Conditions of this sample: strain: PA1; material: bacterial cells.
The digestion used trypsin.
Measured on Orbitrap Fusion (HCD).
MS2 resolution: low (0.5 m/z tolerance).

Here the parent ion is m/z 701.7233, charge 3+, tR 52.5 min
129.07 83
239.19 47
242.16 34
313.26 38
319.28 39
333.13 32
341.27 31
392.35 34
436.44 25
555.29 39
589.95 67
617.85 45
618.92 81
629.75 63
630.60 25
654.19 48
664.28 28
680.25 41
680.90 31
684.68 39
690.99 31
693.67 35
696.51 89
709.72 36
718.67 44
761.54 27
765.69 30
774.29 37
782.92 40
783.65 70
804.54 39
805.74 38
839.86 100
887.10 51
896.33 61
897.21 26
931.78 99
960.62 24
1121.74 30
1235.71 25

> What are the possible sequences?
* LKALLEEAGPQGLSHAEIAR 99%

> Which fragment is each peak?
242.16	b_2
313.26	b_3
341.27	y_3-H2O
392.35	y_7++
436.44	y_13+++
589.95	y_11++
654.19	y_13++
664.28	y_19+++
696.51	y_6
718.67	y_14++
782.92	y_15++
839.86	y_16++
896.33	y_8 or y_17++
931.78	y_18++
1235.71	y_12

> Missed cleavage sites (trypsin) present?
Missed cleavage count: 1; located after K2.

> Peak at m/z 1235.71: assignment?
m/z: 1235.71 | Ion: y_12 | Description: the last 12 residues (GPQGLSHAEIAR), charge 1+